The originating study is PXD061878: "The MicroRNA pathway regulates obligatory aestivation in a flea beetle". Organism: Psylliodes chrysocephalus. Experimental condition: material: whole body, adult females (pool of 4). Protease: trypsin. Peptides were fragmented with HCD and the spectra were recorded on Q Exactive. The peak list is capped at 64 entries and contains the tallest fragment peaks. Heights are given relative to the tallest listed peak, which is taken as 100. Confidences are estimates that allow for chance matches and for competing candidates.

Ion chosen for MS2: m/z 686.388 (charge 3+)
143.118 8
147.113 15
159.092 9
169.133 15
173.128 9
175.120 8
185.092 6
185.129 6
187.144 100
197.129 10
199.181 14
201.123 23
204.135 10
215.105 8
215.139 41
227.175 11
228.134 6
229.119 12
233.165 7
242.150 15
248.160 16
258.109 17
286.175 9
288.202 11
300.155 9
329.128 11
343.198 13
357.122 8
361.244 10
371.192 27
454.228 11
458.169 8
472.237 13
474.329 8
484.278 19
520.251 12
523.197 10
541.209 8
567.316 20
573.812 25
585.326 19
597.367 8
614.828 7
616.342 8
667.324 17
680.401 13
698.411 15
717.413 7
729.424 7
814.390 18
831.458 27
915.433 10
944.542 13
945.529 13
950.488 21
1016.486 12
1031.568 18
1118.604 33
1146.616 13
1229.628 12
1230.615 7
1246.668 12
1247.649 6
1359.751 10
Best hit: TIAADIILQSSLNNELLTK 0.99
Modified residues: none | Intensity explained: 64% | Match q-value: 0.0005 | Protein match: Vitellogenin domain-containing protein (PSYICH_LOCUS9674, A0A9P0D1N7) | Position in protein: 550-568
Ions assigned:
147.11  y1
248.16  y2
361.24  y3
474.33  y4
717.41  y6
831.46  y7
944.54  y8
1031.57  y9
1118.60  y10
1246.67  y11
1359.75  y12
215.14  b2
286.18  b3
472.24  b5
585.33  b6
698.41  b7
1229.63  y11-NH3
614.83  y11-H2O 2+
197.13  b2-H2O
454.23  b5-H2O
567.32  b6-H2O
680.40  b7-H2O
187.14  a2
173.13  int(SL-CO)
185.13  int(IA)
199.18  int(II-CO)
201.12  int(SL)
227.18  int(II)
228.13  int(LN)
229.12  int(DI)
242.15  int(LQ)
258.11  int(AAD)
300.16  int(ADI)
371.19  int(IAAD)